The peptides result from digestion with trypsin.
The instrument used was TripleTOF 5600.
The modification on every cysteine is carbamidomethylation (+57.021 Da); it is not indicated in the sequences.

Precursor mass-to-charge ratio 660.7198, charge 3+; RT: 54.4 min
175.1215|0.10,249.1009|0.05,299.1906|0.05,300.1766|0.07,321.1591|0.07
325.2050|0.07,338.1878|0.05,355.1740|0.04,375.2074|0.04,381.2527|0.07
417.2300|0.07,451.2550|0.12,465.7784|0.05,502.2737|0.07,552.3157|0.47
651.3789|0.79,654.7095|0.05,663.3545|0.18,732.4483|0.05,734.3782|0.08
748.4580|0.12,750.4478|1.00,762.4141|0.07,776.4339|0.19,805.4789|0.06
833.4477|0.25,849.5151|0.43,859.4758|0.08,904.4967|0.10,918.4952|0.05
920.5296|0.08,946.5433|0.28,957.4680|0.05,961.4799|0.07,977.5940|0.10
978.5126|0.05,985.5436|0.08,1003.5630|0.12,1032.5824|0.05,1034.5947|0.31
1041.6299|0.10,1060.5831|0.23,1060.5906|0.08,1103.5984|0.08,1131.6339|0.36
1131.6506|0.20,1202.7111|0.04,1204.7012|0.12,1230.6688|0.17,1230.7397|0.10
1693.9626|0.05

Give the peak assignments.
y1 +R: 175.1215
y2 +Y: 338.1878
y4 +TL: 552.3157
y5 +V: 651.3789
y6 +V: 750.4478
y7 +V: 849.5151
y9 +GA: 977.5940
y10 +G: 1034.5947
y12 +GL: 1204.7012
b6: 663.3545
b7 +L: 776.4339
b8 +G: 833.4477
b8^2: 417.2300
b9 +L: 946.5433
b10 +G: 1003.5630
b11 +G: 1060.5906
b12 +A: 1131.6339
y2-NH3: 321.1591
y6-H2O: 732.4483
b10-H2O: 985.5436
precursor-H2O^3: 654.7095

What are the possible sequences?
VALQHNLGLGGAVVVTLYR, 99%

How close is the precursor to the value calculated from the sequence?
The computed m/z is 660.7178; the error is therefore +3.0 ppm.

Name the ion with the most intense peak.
mz=750.4478; ion=y6; description=the last 6 residues (VVTLYR), charge 1+